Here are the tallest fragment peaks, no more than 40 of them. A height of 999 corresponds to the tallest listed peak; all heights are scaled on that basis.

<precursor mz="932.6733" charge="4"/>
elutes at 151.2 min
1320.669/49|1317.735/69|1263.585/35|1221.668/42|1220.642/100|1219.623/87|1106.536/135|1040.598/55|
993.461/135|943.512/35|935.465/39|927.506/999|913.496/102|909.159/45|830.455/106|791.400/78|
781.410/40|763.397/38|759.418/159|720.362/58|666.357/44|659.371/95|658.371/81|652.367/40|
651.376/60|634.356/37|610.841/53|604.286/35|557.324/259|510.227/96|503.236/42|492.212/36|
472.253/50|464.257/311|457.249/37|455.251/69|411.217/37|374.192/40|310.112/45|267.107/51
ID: GHDLSPLASDILTNTS[+79.9663]GSM[+15.9949]DEGDDYLPATTPALEK
How sure: 0.35
Other candidates: GHDLSPLASDILTNTSGS[+79.9663]M[+15.9949]DEGDDYLPATTPALEK (confidence 0.30); GHDLSPLASDILTNT[+79.9663]SGSM[+15.9949]DEGDDYLPATTPALEK (confidence 0.20)
Same sequence; the site is what is uncertain.
Neutral mass: 3726.664 Da
Peak identities for the leading candidate: b3 310.11, internal PALE 411.22, y9-18^2 455.25, y9^2 464.26, b5-18 492.21, b5 510.23, y5 557.32, y6 658.37, b7 720.36, y7 759.42, b8 791.40, y8 830.46, y9 927.51, b10 993.46, y10 1040.60, b11 1106.54, b12 1219.62, b13 1320.67

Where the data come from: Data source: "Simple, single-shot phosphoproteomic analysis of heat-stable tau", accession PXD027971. The study's record names Macaca mulatta and Rattus norvegicus. Sample conditions: material: dorsolateral prefrontal cortex; time: 25.3 years of age; age group: aged; extract: heat-stable fraction, TiO2 phosphopeptide enrichment. The sample was digested using trypsin. Instrument used: Q Exactive.